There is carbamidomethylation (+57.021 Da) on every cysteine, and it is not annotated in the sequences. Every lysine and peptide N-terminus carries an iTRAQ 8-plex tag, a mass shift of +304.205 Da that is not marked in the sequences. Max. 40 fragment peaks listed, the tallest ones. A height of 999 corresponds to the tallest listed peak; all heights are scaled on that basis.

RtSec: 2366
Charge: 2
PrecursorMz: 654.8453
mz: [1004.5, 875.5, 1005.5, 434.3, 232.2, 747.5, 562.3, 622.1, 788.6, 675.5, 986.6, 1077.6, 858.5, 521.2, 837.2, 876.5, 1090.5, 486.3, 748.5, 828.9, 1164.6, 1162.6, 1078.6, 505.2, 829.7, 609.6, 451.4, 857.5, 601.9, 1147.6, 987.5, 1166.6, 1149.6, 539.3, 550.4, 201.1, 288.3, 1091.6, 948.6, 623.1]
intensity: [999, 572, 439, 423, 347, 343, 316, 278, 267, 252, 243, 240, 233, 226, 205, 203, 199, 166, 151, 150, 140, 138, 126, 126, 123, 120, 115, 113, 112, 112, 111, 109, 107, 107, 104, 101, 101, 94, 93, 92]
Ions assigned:
mz,ion
232.2,y2+
521.2,y4+
747.5,y6+
875.5,y7+
434.3,b1+
562.3,b2+
675.5,b3+
788.6,b4+
948.6,b5+
1077.6,b6+
857.5,y7-H2O+
858.5,y7-NH3+
748.5,y6+ 13C
876.5,y7+ 13C
1078.6,b6+ 13C
Possible sequences:
1. EQLLCEGR | 99%
Modifications: only the fixed ones | Share of listed intensity explained: 46% | Cleavages seen: 6 of 7 | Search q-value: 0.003 | Measured neutral mass: 1307.676 Da

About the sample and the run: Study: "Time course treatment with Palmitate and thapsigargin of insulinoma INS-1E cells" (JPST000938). The material is from Rattus rattus. Recorded for this sample: material: INS-1E insulinoma cells; strain: INS-1E. The protease used was trypsin. Fragmentation by CID; spectra measured on LTQ Orbitrap Velos. Fragment masses are of low resolution, good to about 0.5 m/z.